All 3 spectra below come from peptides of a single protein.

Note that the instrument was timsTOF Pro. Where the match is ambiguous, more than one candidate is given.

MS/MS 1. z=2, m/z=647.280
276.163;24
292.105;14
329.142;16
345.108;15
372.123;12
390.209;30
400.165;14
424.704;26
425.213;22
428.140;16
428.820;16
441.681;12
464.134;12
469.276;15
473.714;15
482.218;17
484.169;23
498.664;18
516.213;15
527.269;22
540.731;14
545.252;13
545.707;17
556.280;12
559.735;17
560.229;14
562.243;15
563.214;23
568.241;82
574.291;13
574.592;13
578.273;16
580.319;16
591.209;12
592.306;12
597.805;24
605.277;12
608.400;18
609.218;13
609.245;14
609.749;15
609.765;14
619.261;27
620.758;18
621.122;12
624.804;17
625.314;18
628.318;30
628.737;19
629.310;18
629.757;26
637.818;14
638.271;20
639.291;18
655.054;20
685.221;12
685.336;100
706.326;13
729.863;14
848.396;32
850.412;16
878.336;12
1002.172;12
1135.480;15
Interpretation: GTGDDYGTHNTR
Certainty: near certain, 99%
Fragment assignments:
* 276.16 = y2
* 390.21 = y3
* 424.70 = y7++
* 428.14 = b5-H2O
* 482.22 = y8++
* 527.27 = y4
* 559.74 = y10-NH3++
* 560.23 = b11++
* 568.24 = y10++
* 591.21 = b6-H2O
* 609.22 = b6
* 609.77 = y11-H2O++
* 628.32 = y5
* 638.27 = p-H2O++
* 685.34 = y6
* 848.40 = y7
* 1135.48 = y10

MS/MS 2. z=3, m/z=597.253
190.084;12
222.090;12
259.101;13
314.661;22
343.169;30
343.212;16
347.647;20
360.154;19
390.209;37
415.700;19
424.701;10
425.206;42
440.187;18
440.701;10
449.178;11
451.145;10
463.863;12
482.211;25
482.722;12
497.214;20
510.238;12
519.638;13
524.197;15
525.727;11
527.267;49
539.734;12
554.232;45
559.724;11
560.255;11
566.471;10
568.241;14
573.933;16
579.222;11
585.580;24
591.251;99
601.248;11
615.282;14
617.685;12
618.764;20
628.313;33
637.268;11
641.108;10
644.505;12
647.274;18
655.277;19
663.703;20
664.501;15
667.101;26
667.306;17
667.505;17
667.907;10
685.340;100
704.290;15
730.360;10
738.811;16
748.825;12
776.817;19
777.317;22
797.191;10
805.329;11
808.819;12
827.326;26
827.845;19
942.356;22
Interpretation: HTGSGGGTGDDYGTHNTR
Certainty: near certain, 99%
Fragment assignments:
* 259.10 = int(GSGG)
* 314.66 = y5++
* 343.17 = y6++
* 347.65 = b9-H2O++
* 390.21 = y3
* 415.70 = y7-H2O++
* 424.70 = y7++
* 440.19 = b5
* 451.15 = int(GDDY)
* 482.21 = y8++
* 497.21 = b6
* 510.24 = y4-NH3
* 527.27 = y4
* 539.73 = y9++
* 554.23 = b7
* 559.72 = y10-NH3++
* 568.24 = y10++
* 591.25 = p-H2O+++
* 618.76 = y11++
* 628.31 = y5
* 637.27 = b8-H2O
* 647.27 = y12++
* 655.28 = b8
* 685.34 = y6
* 704.29 = y14++
* 738.81 = y15-H2O++
* 827.33 = b10
* 942.36 = b11

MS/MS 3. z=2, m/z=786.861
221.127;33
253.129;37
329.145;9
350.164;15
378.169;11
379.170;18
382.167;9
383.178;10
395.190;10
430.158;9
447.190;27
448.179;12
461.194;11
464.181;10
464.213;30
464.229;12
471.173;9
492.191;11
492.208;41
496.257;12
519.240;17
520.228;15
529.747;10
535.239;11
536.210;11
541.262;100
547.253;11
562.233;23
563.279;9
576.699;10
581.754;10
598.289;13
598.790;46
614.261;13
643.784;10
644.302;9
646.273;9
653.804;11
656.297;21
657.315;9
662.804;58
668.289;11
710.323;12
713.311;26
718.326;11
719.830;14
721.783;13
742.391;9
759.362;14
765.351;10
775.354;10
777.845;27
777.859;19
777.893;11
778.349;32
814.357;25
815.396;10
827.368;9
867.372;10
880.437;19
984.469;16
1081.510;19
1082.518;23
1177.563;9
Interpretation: TFENPGLTGHHEPH
Certainty: near certain, 99%
Fragment assignments:
* 221.13 = a2
* 253.13 = y2
* 350.16 = a3
* 378.17 = b3
* 382.17 = y3
* 464.21 = a4
* 464.23 = y8++
* 492.21 = b4
* 519.24 = y4
* 541.26 = y10++
* 598.29 = y11++
* 646.27 = b6
* 653.80 = y12-H2O++
* 656.30 = y5
* 662.80 = y12++
* 713.31 = y6
* 759.36 = b7
* 777.86 = p-H2O++
* 778.35 = p-NH3++
* 814.36 = y7
* 984.47 = y9
* 1081.51 = y10
* 1082.52 = y10 iso1
* 1177.56 = y11-H2O

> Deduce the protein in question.
Dehydrin DHN3 (DHN, A0A1S2Z0P8, Cicer arietinum).

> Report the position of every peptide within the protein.
TFENPGLTGHHEPH (46-59), HTGSGGGTGDDYGTHNTR (75-92), GTGDDYGTHNTR (81-92).

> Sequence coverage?
Coverage = 32/196 residues = 16%.